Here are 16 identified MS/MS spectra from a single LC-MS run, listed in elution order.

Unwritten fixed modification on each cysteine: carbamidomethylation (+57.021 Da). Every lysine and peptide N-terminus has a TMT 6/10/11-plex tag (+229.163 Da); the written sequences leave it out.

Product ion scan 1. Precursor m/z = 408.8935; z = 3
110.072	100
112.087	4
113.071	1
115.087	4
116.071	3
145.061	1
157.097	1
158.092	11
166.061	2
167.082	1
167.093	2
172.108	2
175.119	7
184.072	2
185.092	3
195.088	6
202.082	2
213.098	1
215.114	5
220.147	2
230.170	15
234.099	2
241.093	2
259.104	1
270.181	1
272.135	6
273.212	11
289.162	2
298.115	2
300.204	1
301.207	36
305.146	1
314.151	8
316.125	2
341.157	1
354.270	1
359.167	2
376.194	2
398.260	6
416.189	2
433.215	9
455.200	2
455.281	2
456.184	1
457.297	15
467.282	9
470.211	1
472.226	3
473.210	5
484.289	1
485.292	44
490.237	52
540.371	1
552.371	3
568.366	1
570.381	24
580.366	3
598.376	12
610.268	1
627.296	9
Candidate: APSIHGGSGGR
ID confidence: 0.99
Modifications: only the fixed ones
Interpreted peaks:
110.072,imm(H)
112.087,imm(R-NH3)
145.061,int. GS
157.097,int. PS-CO
158.092,y1-NH3
167.082,int. PS-H2O
167.093,int. HG-CO
175.119,y1
184.072,int. GGS-H2O
185.092,int. PS
195.088,int. HG
202.082,int. GGS
215.114,y2-NH3
230.170,tag ion
259.104,int. GGSG
272.135,y3-NH3
273.212,a1
289.162,y3
301.207,b1
305.146,y7-H2O++
314.151,y7++
359.167,y4-NH3
376.194,y4
398.260,b2
416.189,y5-NH3
433.215,y5
457.297,a3
467.282,b3-H2O
472.226,y6-H2O
473.210,y6-NH3
485.292,b3
490.237,y6
570.381,a4
580.366,b4-H2O
598.376,b4
610.268,y7-NH3
627.296,y7

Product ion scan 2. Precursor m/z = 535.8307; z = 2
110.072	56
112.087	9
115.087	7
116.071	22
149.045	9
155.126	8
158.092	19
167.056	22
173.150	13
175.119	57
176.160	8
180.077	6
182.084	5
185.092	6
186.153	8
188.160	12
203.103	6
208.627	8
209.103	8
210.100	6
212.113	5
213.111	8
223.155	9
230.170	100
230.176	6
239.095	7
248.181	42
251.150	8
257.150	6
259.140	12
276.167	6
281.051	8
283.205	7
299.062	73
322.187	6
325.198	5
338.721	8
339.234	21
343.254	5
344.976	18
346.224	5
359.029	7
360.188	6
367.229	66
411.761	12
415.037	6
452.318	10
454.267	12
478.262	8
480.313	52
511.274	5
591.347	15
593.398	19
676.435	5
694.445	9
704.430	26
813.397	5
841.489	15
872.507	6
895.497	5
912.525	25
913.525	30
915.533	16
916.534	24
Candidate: HIITTTR
ID confidence: 0.99
Modifications: only the fixed ones
Interpreted peaks:
110.072,imm(H)
112.087,imm(R-NH3)
158.092,y1-NH3
175.119,y1
230.170,tag ion
259.140,y2-NH3
276.167,y2
338.721,b4-H2O++
339.234,a1
360.188,y3-NH3
367.229,b1
452.318,a2
478.262,y4
480.313,b2
591.347,y5
593.398,b3
676.435,b4-H2O
694.445,b4
704.430,y6

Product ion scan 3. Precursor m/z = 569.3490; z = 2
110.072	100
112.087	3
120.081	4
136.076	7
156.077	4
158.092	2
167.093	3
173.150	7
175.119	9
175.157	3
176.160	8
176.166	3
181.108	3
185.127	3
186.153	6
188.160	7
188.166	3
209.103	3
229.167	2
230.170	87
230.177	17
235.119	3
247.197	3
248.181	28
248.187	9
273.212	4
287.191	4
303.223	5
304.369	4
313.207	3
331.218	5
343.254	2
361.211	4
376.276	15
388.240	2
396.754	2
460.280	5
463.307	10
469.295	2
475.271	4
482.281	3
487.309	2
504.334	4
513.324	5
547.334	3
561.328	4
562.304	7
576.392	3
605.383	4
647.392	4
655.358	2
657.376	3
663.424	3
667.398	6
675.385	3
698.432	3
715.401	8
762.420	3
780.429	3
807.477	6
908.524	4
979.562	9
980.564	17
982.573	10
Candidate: TGSSLSK
ID confidence: 0.90
Modifications: only the fixed ones
Interpreted peaks:
230.170,tag ion
303.223,a1
331.218,b1
376.276,y1
388.240,b2
463.307,y2
475.271,b3
562.304,b4
576.392,y3
647.392,a5
657.376,b5-H2O
663.424,y4
675.385,b5
762.420,b6
807.477,y6

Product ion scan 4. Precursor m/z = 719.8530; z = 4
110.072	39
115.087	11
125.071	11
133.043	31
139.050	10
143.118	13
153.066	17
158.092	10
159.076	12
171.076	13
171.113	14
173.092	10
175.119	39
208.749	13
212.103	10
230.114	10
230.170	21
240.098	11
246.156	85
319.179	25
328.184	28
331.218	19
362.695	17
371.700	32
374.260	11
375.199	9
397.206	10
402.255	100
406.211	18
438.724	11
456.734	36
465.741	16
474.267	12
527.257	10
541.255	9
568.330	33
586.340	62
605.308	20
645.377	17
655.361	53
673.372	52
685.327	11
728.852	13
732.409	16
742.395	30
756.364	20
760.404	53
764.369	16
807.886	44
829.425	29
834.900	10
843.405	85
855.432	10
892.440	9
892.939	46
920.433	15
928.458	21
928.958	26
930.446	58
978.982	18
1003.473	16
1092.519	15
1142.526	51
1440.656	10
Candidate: TAPSSSCTAVASAASRPDSTHMVEAR
ID confidence: 0.99
Modifications: only the fixed ones
Interpreted peaks:
110.072,imm(H)
133.043,imm(C(cam))
143.118,int. AV-CO
158.092,y1-NH3
159.076,int. AS
171.113,int. AV
173.092,int. TA
175.119,y1
212.103,int. ASA-H2O
230.114,int. ASA
230.170,tag ion
246.156,y2
331.218,b1
374.260,a2
375.199,y3
402.255,b2
474.267,y4
568.330,b4-H2O
586.340,b4
605.308,y5
645.377,a5
655.361,b5-H2O
673.372,b5
728.852,y13++
732.409,a6
742.395,b6-H2O
760.404,b6
764.369,y14++
807.886,y15++
834.900,y16-NH3++
892.440,a7
892.939,y17++
920.433,b7
928.458,y18++
928.958,y18++ isotope
930.446,y8
978.982,y19++
1003.473,b8-H2O
1092.519,b9
1142.526,y10

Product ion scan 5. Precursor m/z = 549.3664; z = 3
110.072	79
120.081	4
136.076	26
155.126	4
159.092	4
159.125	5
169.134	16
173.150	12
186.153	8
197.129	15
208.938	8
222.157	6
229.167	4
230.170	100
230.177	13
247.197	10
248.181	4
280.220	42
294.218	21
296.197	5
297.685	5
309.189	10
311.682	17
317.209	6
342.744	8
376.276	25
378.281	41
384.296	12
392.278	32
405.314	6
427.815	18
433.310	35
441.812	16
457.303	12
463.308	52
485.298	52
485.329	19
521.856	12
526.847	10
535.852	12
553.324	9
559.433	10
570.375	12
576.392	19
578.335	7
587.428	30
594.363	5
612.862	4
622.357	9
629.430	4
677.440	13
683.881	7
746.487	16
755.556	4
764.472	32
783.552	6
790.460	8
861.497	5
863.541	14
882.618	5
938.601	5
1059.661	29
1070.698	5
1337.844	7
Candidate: KPVVSTISK
ID confidence: 0.99
Modifications: only the fixed ones
Interpreted peaks:
230.170,tag ion
294.218,b1++
296.197,int. PVV
342.744,b2++
376.276,y1
392.278,b3++
441.812,b4++
463.308,y2
485.329,b5++
526.847,b6-H2O++
535.852,b6++
559.433,a1
576.392,y3
587.428,b1
677.440,y4
755.556,a3
764.472,y5
783.552,b3
863.541,y6
882.618,b4
1059.661,y8
1070.698,b6

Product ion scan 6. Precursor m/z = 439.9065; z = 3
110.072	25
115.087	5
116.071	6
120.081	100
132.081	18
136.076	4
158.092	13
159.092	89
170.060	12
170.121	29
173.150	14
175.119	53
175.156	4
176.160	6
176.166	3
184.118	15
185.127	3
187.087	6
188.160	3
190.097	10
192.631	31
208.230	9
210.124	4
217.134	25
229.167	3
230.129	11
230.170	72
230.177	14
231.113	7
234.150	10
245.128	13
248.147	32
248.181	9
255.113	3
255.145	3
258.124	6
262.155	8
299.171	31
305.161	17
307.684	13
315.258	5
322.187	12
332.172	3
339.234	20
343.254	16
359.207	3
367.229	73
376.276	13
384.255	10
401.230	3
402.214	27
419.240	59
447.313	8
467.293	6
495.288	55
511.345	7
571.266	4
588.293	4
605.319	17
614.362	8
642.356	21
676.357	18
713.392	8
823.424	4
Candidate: HQFAWPFR
ID confidence: 0.99
Modifications: only the fixed ones
Interpreted peaks:
110.072,imm(H)
120.081,imm(F)
158.092,y1-NH3
159.092,imm(W)
175.119,y1
184.118,b1++
210.124,y3++
217.134,int. PF-CO
230.129,int. AW-CO
230.170,tag ion
245.128,int. PF
248.147,b2++
258.124,int. AW
305.161,y2-NH3
322.187,y2
339.234,a1
367.229,b1
401.230,y3-H2O
402.214,y3-NH3
419.240,y3
467.293,a2
495.288,b2
588.293,y4-NH3
605.319,y4
614.362,a3
642.356,b3
676.357,y5
713.392,b4
823.424,y6

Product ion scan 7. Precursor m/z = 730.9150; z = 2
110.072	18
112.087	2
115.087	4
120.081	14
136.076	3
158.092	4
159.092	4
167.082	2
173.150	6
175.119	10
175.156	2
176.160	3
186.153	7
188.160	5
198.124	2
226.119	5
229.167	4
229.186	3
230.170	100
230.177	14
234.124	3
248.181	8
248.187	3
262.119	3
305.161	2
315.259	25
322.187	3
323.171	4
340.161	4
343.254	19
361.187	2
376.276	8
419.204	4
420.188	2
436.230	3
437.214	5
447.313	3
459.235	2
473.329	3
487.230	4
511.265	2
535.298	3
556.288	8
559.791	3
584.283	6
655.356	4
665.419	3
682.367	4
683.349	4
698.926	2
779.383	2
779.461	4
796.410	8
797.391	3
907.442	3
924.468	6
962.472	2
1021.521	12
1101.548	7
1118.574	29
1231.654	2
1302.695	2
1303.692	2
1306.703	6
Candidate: LPPQNFVNFR
ID confidence: 0.99
Modifications: only the fixed ones
Interpreted peaks:
112.087,imm(R-NH3)
120.081,imm(F)
158.092,y1-NH3
175.119,y1
230.170,tag ion
305.161,y2-NH3
315.259,a1
322.187,y2
323.171,int. PPQ
340.161,int. PQN
343.254,b1
361.187,int. NFV
419.204,y3-NH3
436.230,y3
437.214,int. PPQN
487.230,int. PQNF
511.265,y8++
535.298,y4
559.791,y9++
584.283,int. PPQNF
665.419,b4
682.367,y5
683.349,int. PPQNFV
779.383,y6-NH3
779.461,b5
796.410,y6
907.442,y7-NH3
924.468,y7
1021.521,y8
1101.548,y9-NH3
1118.574,y9

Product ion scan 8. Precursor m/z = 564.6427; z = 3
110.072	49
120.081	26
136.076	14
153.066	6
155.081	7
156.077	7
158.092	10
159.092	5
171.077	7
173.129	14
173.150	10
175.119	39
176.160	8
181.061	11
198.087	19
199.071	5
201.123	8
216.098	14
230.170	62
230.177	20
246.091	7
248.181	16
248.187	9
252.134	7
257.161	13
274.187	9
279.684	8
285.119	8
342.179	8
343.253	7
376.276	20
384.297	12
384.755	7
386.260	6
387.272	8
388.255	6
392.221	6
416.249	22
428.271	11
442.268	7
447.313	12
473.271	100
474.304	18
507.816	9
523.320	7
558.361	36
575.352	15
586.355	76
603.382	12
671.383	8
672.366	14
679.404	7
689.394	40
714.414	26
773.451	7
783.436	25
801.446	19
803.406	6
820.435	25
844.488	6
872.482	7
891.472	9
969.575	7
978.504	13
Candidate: WGIQSAMNTSIVR
ID confidence: 0.99
Modifications: only the fixed ones
Interpreted peaks:
158.092,y1-NH3
159.092,imm(W)
173.129,int. SI-CO
175.119,y1
198.087,int. QS-H2O
201.123,int. SI
216.098,int. QS
230.170,tag ion
246.091,int. MN
257.161,y2-NH3
274.187,y2
387.272,y3
388.255,a1
416.249,b1
473.271,b2
474.304,y4
558.361,a3
575.352,y5
586.355,b3
671.383,y6-H2O
672.366,y6-NH3
689.394,y6
714.414,b4
773.451,a5
783.436,b5-H2O
801.446,b5
803.406,y7-NH3
820.435,y7
844.488,a6
872.482,b6
891.472,y8
978.504,y9

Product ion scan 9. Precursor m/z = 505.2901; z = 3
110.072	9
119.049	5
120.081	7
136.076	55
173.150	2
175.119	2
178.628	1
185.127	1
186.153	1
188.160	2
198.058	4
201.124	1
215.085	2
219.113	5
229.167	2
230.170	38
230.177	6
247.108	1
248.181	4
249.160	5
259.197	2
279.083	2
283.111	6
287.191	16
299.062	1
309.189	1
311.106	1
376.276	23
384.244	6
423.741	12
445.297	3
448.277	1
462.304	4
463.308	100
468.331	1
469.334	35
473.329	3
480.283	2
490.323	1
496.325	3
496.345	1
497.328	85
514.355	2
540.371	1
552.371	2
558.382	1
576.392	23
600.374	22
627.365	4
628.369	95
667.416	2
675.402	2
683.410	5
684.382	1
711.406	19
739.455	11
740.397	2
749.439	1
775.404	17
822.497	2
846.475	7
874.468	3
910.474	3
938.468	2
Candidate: GPLMM(+15.99)YISK
ID confidence: 0.99
Modifications: oxidation on M5
Interpreted peaks:
136.076,imm(Y)
201.124,int. IS
230.170,tag ion
259.197,a1
279.083,int. MM(+15.99)
283.111,int. M(+15.99)Y-CO
287.191,b1
311.106,int. M(+15.99)Y
376.276,y1
384.244,b2
445.297,y2-H2O
463.308,y2
469.334,a3
497.328,b3
558.382,y3-H2O
576.392,y3
600.374,a4
628.369,b4
711.406,b5-CH4SO
739.455,y4
775.404,b5
822.497,y5-CH4SO
874.468,b6-CH4SO
910.474,a6
938.468,b6

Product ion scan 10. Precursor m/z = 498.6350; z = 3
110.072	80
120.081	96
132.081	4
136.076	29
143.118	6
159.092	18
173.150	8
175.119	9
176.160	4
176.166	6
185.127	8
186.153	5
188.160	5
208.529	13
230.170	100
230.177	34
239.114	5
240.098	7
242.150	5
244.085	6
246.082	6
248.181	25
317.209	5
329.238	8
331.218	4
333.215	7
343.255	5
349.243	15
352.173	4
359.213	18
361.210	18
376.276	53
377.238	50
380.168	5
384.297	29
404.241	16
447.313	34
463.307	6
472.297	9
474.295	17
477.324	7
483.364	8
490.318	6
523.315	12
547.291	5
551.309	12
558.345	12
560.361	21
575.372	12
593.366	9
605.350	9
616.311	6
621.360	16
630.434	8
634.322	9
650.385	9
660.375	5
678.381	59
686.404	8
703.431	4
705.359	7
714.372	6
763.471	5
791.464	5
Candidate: FPFGIQQAK
ID confidence: 0.99
Modifications: only the fixed ones
Interpreted peaks:
120.081,imm(F)
230.170,tag ion
349.243,a1
376.276,y1
377.238,b1
447.313,y2
474.295,b2
558.345,y3-NH3
575.372,y3
593.366,a3
621.360,b3
650.385,a4
660.375,b4-H2O
678.381,b4
686.404,y4-NH3
703.431,y4
763.471,a5
791.464,b5

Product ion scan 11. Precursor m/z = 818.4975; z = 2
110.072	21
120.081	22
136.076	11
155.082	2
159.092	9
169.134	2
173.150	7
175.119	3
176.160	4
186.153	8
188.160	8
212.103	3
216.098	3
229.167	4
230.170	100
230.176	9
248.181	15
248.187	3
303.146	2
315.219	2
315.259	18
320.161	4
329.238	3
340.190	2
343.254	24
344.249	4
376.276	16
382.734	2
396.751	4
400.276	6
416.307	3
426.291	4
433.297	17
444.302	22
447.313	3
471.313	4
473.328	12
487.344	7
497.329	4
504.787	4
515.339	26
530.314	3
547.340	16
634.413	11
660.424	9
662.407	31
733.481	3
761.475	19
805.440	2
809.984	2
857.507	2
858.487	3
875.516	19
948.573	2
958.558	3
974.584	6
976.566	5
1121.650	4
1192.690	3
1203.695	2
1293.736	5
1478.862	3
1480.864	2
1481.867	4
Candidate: LTAFVNTLNGK
ID confidence: 0.99
Modifications: only the fixed ones
Interpreted peaks:
120.081,imm(F)
216.098,int. NT
230.170,tag ion
315.259,a1
320.161,int. TAF
343.254,b1
376.276,y1
416.307,a2
426.291,b2-H2O
433.297,y2
444.302,b2
487.344,a3
497.329,b3-H2O
515.339,b3
530.314,y3-NH3
547.340,y3
634.413,a4
660.424,y4
662.407,b4
733.481,a5
761.475,b5
809.984,prec-NH3++
857.507,b6-H2O
858.487,b6-NH3
875.516,b6
948.573,a7
958.558,b7-H2O
974.584,y7
976.566,b7
1121.650,y8
1192.690,y9
1203.695,b9
1293.736,y10

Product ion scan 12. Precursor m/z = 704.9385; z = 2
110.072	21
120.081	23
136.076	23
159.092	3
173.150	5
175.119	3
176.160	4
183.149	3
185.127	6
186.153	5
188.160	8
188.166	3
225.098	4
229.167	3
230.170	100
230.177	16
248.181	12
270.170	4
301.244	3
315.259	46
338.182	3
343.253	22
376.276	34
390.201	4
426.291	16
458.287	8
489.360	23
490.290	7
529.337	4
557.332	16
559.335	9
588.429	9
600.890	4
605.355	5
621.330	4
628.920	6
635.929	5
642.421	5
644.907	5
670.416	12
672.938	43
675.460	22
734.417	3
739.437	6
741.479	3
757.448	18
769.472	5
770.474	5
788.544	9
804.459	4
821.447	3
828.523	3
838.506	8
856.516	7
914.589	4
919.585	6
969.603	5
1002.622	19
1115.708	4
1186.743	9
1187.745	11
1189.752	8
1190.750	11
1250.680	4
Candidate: IM(+15.99)MLSVLK
ID confidence: 0.99
Modifications: oxidation on M2
Interpreted peaks:
230.170,tag ion
315.259,a1
343.253,b1
376.276,y1
426.291,b2-CH4SO
489.360,y2
490.290,b2
557.332,b3-CH4SO
588.429,y3
621.330,b3
670.416,b4-CH4SO
672.938,prec-CH4SO++
675.460,y4
734.417,b4
757.448,b5-CH4SO
788.544,y5
821.447,b5
856.516,b6-CH4SO
919.585,y6
969.603,b7-CH4SO
1002.622,y7-CH4SO

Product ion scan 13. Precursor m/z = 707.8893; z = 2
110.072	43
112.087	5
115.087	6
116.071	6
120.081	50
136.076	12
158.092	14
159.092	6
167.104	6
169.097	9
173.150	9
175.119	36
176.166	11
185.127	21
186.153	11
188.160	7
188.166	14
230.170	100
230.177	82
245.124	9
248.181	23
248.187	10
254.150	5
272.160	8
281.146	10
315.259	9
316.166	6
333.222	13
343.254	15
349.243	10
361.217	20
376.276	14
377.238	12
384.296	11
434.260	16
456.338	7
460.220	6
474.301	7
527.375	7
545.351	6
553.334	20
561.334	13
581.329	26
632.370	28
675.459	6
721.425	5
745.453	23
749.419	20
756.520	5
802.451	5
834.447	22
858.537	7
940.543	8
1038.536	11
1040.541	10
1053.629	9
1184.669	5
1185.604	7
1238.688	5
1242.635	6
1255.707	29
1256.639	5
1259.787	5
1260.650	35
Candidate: FGFPAFSGISR
ID confidence: 0.99
Modifications: only the fixed ones
Interpreted peaks:
112.087,imm(R-NH3)
120.081,imm(F)
158.092,y1-NH3
175.119,y1
230.170,tag ion
245.124,y2-NH3
316.166,int. FPA
349.243,a1
377.238,b1
434.260,b2
460.220,int. PAFSG
553.334,a3
581.329,b3
721.425,a5
749.419,b5
834.447,y8
1038.536,y10
1040.541,b8

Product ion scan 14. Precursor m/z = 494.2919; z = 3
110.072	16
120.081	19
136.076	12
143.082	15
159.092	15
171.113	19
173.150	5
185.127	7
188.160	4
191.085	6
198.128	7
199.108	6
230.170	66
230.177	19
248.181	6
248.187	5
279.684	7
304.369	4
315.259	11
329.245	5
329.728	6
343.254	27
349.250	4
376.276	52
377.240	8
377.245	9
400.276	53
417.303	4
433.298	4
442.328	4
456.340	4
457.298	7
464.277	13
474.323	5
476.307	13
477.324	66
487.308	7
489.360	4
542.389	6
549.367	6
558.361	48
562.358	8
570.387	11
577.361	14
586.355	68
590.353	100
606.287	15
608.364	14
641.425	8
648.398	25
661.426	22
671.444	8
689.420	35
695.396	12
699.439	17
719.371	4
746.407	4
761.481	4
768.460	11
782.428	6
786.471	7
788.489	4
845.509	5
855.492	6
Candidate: LGWLSSMTK
ID confidence: 0.99
Modifications: only the fixed ones
Interpreted peaks:
159.092,imm(W)
230.170,tag ion
315.259,a1
343.254,b1
376.276,y1
400.276,b2
477.324,y2
558.361,a3
586.355,b3
590.353,y3-H2O
608.364,y3
671.444,a4
695.396,y4
699.439,b4
768.460,b5-H2O
782.428,y5
786.471,b5
855.492,b6-H2O

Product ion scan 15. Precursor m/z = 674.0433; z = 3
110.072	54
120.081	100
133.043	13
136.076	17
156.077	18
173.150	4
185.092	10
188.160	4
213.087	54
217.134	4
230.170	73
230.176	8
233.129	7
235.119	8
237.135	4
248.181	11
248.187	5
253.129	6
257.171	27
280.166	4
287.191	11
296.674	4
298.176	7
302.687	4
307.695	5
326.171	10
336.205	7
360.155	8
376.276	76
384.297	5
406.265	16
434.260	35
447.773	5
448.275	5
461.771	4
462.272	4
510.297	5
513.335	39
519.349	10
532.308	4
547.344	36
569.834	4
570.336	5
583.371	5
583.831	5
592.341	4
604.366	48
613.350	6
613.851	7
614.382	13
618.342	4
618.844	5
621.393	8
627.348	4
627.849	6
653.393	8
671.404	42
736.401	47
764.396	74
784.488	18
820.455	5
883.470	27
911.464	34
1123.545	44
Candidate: GFLGCFPDIIGTHK
ID confidence: 0.99
Modifications: only the fixed ones
Interpreted peaks:
110.072,imm(H)
120.081,imm(F)
133.043,imm(C(cam))
185.092,int. PD-CO
213.087,int. PD
230.170,tag ion
257.171,y2++
287.191,b1
307.695,y3++
326.171,int. PDI
336.205,y4++
360.155,int. FPD
376.276,y1
406.265,a2
434.260,b2
513.335,y2
519.349,a3
547.344,b3
604.366,b4
614.382,y3
653.393,y4-H2O
671.404,y4
736.401,a5
764.396,b5
784.488,y5
883.470,a6
911.464,b6
1123.545,b8

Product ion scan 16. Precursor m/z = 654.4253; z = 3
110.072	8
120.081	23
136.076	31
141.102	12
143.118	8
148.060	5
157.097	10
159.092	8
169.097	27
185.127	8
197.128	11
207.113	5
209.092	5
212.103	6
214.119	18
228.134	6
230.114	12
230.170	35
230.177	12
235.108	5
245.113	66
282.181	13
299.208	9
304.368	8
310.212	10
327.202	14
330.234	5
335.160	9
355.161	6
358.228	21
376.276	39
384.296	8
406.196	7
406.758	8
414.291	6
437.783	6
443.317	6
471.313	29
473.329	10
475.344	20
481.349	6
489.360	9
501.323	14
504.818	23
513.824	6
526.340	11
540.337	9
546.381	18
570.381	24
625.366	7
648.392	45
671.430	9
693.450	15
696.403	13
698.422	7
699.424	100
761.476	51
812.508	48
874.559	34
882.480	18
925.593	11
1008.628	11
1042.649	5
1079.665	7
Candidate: ATVFLLPALIFAVK
ID confidence: 0.99
Modifications: only the fixed ones
Interpreted peaks:
120.081,imm(F)
230.170,tag ion
282.181,int. LPA
376.276,y1
473.329,a3
475.344,y2
501.323,b3
546.381,y3
648.392,b4
693.450,y4
761.476,b5
874.559,b6
1042.649,b8

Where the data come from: The biological material was derived from Homo sapiens. Sample details: run type: fraction series; material: cells; fraction: 8. The digestion used trypsin. The spectra come from Q Exactive HF, and fragmentation was by HCD.